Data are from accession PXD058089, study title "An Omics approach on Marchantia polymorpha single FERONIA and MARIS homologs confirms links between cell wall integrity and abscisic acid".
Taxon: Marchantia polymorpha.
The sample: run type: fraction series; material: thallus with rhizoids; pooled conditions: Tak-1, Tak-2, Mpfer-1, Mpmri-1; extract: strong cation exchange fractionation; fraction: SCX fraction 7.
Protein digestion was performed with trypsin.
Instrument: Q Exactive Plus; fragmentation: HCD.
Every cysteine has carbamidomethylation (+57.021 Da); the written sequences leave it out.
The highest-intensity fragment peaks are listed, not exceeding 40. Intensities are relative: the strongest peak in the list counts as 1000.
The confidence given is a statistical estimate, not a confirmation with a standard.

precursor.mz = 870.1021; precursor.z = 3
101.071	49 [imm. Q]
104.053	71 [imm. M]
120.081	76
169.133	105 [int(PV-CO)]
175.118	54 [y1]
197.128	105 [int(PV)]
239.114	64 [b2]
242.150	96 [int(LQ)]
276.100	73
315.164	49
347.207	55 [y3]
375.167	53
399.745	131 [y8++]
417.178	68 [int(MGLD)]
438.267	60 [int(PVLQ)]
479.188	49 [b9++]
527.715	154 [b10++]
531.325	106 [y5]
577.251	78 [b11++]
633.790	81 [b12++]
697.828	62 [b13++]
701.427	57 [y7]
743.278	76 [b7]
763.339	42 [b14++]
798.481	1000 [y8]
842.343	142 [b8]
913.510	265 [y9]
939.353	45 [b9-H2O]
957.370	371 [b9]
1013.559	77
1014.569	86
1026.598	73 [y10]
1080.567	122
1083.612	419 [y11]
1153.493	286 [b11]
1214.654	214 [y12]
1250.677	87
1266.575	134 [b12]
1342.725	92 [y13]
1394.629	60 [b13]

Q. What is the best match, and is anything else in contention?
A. THSGDMNVDPVLQMGLDPGIALATR
Conf.: 99%
Other contenders: none

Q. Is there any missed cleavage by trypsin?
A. Zero.

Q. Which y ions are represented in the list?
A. y1, y3, y5, y7, y8, y9, y10, y11, y12 and y13.